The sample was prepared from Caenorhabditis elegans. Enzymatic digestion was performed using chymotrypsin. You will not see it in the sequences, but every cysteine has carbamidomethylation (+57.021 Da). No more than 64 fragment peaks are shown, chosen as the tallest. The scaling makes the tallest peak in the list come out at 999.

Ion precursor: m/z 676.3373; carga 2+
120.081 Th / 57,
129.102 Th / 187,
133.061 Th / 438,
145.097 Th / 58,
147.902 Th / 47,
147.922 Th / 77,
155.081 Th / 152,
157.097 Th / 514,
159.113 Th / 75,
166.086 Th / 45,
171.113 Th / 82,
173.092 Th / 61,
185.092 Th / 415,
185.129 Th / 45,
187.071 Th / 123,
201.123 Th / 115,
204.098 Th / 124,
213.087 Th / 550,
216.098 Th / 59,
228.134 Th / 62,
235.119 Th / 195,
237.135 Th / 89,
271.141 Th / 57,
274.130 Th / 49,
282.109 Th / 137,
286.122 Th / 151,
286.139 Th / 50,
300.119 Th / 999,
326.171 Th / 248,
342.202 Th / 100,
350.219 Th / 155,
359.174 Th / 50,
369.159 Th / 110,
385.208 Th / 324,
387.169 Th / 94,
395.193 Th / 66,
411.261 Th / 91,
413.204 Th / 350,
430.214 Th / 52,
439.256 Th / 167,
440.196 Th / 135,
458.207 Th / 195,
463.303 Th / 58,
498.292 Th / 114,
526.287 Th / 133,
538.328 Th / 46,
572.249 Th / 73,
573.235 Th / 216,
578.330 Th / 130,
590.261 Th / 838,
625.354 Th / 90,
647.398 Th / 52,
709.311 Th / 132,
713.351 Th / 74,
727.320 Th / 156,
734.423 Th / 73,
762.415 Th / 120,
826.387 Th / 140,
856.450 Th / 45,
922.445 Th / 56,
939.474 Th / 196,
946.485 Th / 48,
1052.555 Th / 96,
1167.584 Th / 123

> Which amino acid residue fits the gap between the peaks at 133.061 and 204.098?
The gap equals 71.037 and corresponds to alanine (A), which has a residue mass of 71.037.

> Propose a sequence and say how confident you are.
SPDLIVHPGMTAN
Certainty: confident

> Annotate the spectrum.
y1 (133.061); internal TA-28 (145.097); internal PG (155.081); a2 (157.097); internal TA (173.092); b2 (185.092); y2-17 (187.071); y2 (204.098); internal PD (213.087); internal HP (235.119); internal VH (237.135); b3-18 (282.109); internal PGM (286.122); b3 (300.119); internal PDL (326.171); internal DLI (342.202); internal IVH (350.219); a4 (385.208); internal PGMT (387.169); b4-18 (395.193); b4 (413.204); internal PDLI (439.256); internal PGMTA (458.207); internal LIVH (463.303); a5 (498.292); b5 (526.287); internal PDLIV (538.328); y6-18 (572.249); y6-17 (573.235); y6 (590.261); b6 (625.354); y7-18 (709.311); y7 (727.320); a7 (734.423); b7 (762.415); y8 (826.387); y9-17 (922.445); y9 (939.474); y10 (1052.555); y11 (1167.584)

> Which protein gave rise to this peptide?
ATP-dependent (S)-NAD(P)H-hydrate dehydratase (R107.2, P32740), residues 67 to 79.

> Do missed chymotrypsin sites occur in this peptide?
The sequence shows 1: after L4.

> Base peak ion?
m/z 300.119 is identified as b3, representing the first 3 residues (SPD), charge 1+.